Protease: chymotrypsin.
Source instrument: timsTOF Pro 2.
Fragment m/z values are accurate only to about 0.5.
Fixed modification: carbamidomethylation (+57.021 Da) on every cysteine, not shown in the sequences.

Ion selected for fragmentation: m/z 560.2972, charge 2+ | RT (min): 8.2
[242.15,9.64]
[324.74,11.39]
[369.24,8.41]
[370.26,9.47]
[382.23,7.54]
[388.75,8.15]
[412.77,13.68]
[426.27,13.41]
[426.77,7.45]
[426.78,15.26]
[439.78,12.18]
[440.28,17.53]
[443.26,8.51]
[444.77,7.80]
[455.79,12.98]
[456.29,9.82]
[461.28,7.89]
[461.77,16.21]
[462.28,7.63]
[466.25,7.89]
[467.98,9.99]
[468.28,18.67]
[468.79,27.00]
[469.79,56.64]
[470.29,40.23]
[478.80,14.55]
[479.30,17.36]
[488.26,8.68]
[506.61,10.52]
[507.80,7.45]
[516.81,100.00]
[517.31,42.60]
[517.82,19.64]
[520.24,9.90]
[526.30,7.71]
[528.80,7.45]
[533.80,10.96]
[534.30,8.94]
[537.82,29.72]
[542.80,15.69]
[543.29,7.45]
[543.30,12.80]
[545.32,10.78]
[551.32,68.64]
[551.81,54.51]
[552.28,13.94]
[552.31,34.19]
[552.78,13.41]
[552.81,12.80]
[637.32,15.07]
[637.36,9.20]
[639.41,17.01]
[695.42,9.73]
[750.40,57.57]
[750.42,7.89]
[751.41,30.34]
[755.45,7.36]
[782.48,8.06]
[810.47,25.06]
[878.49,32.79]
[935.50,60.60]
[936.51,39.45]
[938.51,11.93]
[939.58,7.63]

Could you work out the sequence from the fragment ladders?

With m/z 560.2972 and charge 2+, the precursor has a neutral mass of 1118.580 Da.

We read the y series from the C-terminus, starting from water plus a proton (19.018):
y(n) 637.32: +618.30 = an unresolved gap
y(n) 750.40: +113.08 = L/I
y(n) 878.49: +128.09 = K/Q
y(n) 935.50: +57.01 = G
Subtracting the last y ion from MH+: 184.09 = tentatively A + L/I, or P + S, order unknown

The b ladder begins at 1.007 (a proton) and is read from the N-terminus:
b(n) 242.15: +241.14 = tentatively K/Q + L/I, order unknown
b(n) 370.26: +128.11 = K/Q
b(n) 639.41: +269.15 = tentatively L/I + R, order unknown
b(n) 810.47: +171.06 = tentatively G + N, order unknown
b(n) 938.51: +128.04 = K/Q
From the last b ion up to MH+ less water: 163.07 = Y

From b 639.41, y 637.32 and the neutral mass: 156.14 = R

Reading, N- to C-terminus: [184.09]G(K/Q)LR[171.06](K/Q)Y (unresolved stretches are given as masses). Leu and Ile weigh the same, so both are written L.

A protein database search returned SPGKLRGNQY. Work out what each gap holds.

- SP: calculated 184.085, observed 184.09
- GN: calculated 171.064, observed 171.06
Its calculated mass is 1118.583 Da, and the precursor gives 1118.580.

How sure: high
Matched peaks: b3 at 242.15 | b4 at 370.26 | y7²⁺ at 439.78 | b5-NH3 at 466.25 | y8²⁺ at 468.28 | b9²⁺ at 469.79 | y9²⁺ at 516.81 | p-H2O²⁺ at 551.32 | y5 at 637.32 | b6 at 639.41 | y6 at 750.40 | a8 at 782.48 | b8 at 810.47 | y7 at 878.49 | y8 at 935.50 | y8 isotope at 936.51 | b9 at 938.51 | b9 isotope at 939.58